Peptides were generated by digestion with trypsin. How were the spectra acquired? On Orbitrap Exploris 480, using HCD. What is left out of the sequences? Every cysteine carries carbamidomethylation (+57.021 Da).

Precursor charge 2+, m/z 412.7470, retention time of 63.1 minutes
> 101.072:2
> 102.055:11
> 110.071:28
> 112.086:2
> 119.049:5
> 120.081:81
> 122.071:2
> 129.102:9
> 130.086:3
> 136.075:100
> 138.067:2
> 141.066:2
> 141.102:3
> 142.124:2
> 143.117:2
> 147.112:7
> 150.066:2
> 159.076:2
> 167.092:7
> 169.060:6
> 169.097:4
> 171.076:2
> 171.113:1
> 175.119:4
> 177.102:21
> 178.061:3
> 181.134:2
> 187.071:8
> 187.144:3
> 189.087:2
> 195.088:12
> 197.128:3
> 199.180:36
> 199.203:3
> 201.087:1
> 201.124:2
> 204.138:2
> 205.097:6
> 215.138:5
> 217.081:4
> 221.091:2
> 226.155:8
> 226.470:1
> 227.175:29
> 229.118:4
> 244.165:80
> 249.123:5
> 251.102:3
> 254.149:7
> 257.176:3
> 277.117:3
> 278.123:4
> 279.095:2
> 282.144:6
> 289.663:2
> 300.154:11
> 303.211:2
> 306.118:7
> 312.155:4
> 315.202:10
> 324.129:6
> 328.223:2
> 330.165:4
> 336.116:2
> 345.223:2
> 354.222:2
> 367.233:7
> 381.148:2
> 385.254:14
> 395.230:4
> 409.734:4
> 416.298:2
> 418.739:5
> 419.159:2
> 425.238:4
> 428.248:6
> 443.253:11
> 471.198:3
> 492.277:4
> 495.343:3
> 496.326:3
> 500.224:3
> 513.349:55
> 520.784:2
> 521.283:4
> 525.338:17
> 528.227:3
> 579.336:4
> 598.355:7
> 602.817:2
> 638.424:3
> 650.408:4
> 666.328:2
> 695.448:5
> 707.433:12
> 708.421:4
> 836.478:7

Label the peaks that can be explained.
147.112 y1 +K, 244.165 y2 +P, 315.202 y3 +A, 525.338 y5 +LP, 638.424 y6 +L, 695.448 y7 +G, 187.071 b2 +EG, 300.154 b3 +L, 129.102 y1-H2O, 130.086 y1-NH3, 226.155 y2-H2O, 169.060 b2-H2O, 282.144 b3-H2O, 395.230 b4-H2O, 492.277 b5-H2O, 102.055 a1, 159.076 a2

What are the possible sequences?
EGLLPAPK (confidence 99%)
Further peaks fit a co-eluting peptide: ILTDYGFEGHPLRK, charge 4, m/z 412.22; its peaks: 227.175 b2, 303.211 y2, 328.223 b3, 416.298 y3, 513.349 y4, 650.408 y5, 707.433 y6